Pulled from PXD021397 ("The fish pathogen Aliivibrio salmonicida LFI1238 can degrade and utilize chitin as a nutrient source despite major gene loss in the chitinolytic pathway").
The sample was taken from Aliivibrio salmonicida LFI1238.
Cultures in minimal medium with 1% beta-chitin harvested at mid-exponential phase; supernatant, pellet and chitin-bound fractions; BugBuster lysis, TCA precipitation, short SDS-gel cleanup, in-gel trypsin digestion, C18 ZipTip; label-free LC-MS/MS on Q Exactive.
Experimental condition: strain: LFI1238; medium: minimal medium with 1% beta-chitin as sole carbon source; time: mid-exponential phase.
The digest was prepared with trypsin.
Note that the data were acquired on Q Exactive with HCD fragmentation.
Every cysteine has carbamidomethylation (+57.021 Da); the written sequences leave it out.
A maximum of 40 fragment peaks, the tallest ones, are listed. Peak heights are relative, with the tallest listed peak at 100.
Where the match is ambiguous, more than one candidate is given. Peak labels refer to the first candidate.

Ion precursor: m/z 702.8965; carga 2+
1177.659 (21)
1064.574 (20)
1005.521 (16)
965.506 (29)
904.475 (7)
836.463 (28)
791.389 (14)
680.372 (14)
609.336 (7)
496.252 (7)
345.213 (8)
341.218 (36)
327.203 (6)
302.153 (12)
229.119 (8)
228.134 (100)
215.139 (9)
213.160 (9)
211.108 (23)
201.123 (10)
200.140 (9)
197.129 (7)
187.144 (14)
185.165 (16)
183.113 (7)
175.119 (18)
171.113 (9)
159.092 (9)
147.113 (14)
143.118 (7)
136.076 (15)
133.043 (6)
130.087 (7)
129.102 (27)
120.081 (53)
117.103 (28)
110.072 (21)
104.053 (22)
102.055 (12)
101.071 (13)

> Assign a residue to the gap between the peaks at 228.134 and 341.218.
Here the gap is 113.084, a match for leucine or isoleucine (L/I) with its residue mass of 113.084.

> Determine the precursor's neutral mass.
Taking the proton mass 1.00728 off the m/z and then multiplying by 2 gives 1403.778 Da.

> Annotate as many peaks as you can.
{"y1 +R": 175.12, "y4 +ASY": 496.25, "y5 +L": 609.34, "y6 +A": 680.37, "y8 +GV": 836.46, "y9 +E": 965.51, "y10 +V": 1064.57, "y11 +L": 1177.66, "b2 +VQ": 228.13, "b3 +L": 341.22, "b2-17": 211.11, "a2": 200.14, "LV-28 internal": 185.17, "VE-28 internal": 201.12, "LV internal": 213.16, "VE internal": 229.12, "Imm-Q": 101.07, "Imm-E": 102.06, "Imm-Y": 136.08}

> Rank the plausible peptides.
1. VQLVEGVALASYR - 0.99
Likely interfering peptide: IGMVTISDVEVSR [z=2] - b2 171.11, b3 302.15, y7 791.39, y8 904.48, y9 1005.52